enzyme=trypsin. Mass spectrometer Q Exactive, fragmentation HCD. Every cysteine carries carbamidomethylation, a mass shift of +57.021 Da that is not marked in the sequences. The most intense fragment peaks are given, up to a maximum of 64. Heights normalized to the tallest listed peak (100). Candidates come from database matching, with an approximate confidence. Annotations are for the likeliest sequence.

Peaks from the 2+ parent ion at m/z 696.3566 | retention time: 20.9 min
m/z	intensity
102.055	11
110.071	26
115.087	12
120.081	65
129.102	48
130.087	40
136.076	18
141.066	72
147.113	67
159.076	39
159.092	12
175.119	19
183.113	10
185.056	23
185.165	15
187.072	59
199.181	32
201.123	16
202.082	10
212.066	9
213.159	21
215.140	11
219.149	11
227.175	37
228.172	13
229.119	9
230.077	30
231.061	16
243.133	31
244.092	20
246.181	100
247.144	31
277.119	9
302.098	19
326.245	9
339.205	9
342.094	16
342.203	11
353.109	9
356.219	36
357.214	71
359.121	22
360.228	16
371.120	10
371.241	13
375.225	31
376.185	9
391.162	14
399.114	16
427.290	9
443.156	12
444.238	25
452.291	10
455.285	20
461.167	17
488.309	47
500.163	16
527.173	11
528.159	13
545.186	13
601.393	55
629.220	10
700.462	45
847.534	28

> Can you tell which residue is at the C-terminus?
Lysine, i.e. K.

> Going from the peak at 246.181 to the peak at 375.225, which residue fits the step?
The separation is 129.044, consistent with glutamate (E) at residue mass 129.043.

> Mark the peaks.
147.113 y1, 246.181 y2, 375.225 y3, 488.309 y4, 601.393 y5, 700.462 y6, 847.534 y7, 187.072 b2, 302.098 b3, 545.186 b5, 129.102 y1-H2O, 130.087 y1-NH3, 228.172 y2-H2O, 357.214 y3-H2O, 399.114 b4-NH3, 527.173 b5-H2O, 528.159 b5-NH3, 159.076 a2, 185.165 int VL-CO, 199.181 int LL-CO, 201.123 int EV-CO, 202.082 int DN-CO, 213.159 int VL, 215.140 int LE-CO, 219.149 int FV-CO, 227.175 int LL, 229.119 int EV, 230.077 int DN, 231.061 int DD, 243.133 int LE, 244.092 int NE, 247.144 int FV, 277.119 int EF, 326.245 int VLL, 342.203 int LEV, 356.219 int LLE, 359.121 int DNE, 360.228 int FVL, 376.185 int EFV, 391.162 int NEF, 455.285 int VLLE, 102.055 Imm-E, 120.081 Imm-F

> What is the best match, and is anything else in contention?
ADDNEFVLLEVK
Assignment confidence: 0.99

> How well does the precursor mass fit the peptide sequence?
+0.5 ppm, based on a calculated m/z of 696.3563.

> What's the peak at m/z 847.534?
The peak at m/z 847.534 comes from y7, that is, the last 7 residues (FVLLEVK), charge 1+.

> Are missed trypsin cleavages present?
None.